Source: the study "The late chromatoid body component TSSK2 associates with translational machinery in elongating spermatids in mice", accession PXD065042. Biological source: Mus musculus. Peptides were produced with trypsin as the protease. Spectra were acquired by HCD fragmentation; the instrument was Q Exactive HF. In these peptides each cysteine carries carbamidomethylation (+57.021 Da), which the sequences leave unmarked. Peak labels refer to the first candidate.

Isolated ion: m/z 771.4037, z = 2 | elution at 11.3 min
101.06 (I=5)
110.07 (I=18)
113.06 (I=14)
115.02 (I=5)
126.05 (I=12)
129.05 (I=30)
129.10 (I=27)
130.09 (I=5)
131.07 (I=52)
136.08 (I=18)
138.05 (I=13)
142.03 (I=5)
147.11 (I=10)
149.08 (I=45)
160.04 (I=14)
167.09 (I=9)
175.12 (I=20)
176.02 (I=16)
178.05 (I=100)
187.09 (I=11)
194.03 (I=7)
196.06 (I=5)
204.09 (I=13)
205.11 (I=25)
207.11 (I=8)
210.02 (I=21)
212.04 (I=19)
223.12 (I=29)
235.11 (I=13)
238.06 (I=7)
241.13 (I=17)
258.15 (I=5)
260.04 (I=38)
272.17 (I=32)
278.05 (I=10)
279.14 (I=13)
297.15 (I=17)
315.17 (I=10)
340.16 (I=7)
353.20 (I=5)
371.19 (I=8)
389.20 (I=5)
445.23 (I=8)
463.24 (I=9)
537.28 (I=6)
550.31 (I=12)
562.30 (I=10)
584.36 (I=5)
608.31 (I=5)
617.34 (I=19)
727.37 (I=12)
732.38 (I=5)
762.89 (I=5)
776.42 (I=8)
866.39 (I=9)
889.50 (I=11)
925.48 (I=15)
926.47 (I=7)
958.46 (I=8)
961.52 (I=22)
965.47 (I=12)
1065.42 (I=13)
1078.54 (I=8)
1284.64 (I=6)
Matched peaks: 175.12 (y1), 617.34 (y5), 732.38 (y6), 958.46 (y8), 1284.64 (y12), 584.36 (b6), 925.48 (b9), 463.24 (b9++), 241.13 (b2-NH3), 762.89 (precursor-NH3++)
Assignment: TRLAAAPEDTVQNR (0.90)
Modifications: none
Elemental formula: C63H108N22O23
Explained intensity: 11%
From protein: WD repeat-containing protein 62 (Wdr62, Q3U3T8)
Position in protein: 46-59
Species: Mus musculus
Precursor neutral mass: 1540.793 Da
Order not fixed by the main ion series: T1-R2, L3-A6, P7-E8, T10-N13